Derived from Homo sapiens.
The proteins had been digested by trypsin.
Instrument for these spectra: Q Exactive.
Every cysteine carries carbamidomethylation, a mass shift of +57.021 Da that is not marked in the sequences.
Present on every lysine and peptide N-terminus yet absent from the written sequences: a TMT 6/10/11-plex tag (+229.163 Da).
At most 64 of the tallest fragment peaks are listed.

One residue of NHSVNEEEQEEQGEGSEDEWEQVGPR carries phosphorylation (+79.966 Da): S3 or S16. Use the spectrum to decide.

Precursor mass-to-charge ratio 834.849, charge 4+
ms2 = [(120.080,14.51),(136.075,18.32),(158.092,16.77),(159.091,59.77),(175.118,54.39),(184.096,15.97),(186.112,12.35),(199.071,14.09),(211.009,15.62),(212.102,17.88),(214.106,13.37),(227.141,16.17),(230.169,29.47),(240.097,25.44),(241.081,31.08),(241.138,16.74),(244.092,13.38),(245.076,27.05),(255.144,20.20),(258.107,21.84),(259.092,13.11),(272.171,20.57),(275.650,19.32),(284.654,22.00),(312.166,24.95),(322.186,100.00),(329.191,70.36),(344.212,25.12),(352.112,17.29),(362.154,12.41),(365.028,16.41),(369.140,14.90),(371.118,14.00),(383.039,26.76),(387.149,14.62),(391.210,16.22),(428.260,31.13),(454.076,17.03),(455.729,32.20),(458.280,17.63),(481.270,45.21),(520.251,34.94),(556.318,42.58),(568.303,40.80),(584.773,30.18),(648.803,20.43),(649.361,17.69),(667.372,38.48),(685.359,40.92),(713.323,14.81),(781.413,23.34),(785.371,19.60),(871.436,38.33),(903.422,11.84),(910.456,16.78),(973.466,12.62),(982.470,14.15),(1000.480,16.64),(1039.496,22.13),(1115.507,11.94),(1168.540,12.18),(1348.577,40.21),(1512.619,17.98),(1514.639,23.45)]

b7++ at 520.251, b3 at 568.303 and b4 at 667.372 will fit S16 but will not fit S3. The modification is assigned to S16: NHSVNEEEQEEQGEGS[Phospho]EDEWEQVGPR.

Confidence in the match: very strong
Peak assignments: 329.191 [y3] | 159.091 [immonium W] | 175.118 [y1] | 481.270 [b2] | 556.318 [y5] | 685.359 [y6] | 568.303 [b3] | 667.372 [b4] | 871.436 [y7] | 520.251 [b7++] | 455.729 [b6++] | 428.260 [y4] | 241.081 [internal EE-H2O] | 584.773 [b8++] | 230.169 [intact tag] | 245.076 [internal ED] | 240.097 [internal EQ-H2O] | 344.212 [b1] | 312.166 [y3-NH3] | 781.413 [b5] | 1039.496 [b7] | 284.654 [b3++] | 258.107 [internal EQ] | 272.171 [y2] | 648.803 [b9++] | 255.144 [y2-NH3] | 275.650 [b3-H2O++] | 649.361 [b4-H2O] | 910.456 [b6] | 158.092 [y1-NH3] | 241.138 [b2++] | 1000.480 [y8] | 391.210 [b5++] | 369.140 [internal EEQ-H2O] | 713.323 [b10++] | 387.149 [internal EEQ] | 982.470 [y8-H2O] | 244.092 [internal NE] | 259.092 [internal EE] | 1168.540 [b8] | 1115.507 [y9]